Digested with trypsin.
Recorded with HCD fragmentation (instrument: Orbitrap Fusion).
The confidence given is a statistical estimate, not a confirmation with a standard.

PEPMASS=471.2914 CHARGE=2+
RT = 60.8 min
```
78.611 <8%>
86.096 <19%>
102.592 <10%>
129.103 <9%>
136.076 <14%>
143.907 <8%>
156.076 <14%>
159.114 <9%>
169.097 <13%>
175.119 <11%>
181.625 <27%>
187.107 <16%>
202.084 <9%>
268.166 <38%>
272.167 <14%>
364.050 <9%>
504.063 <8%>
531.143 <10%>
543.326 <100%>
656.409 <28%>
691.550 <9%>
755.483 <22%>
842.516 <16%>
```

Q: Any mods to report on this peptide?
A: No, none.

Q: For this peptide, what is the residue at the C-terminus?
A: Arginine (R)

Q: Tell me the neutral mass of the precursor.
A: 940.568 Da = 2 × (m/z − 1.00728).

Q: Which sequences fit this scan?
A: VSVLPAISR
Certainty: 0.99

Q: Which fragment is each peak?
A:
mz,ion
86.096,Imm-L/I
159.114,a2
169.097,b2-H2O
175.119,y1
187.107,b2
268.166,b3-H2O
272.167,y5^2
543.326,y5
656.409,y6
755.483,y7
842.516,y8

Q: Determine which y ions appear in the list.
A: y1, y5, y6, y7 and y8.

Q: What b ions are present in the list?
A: b2.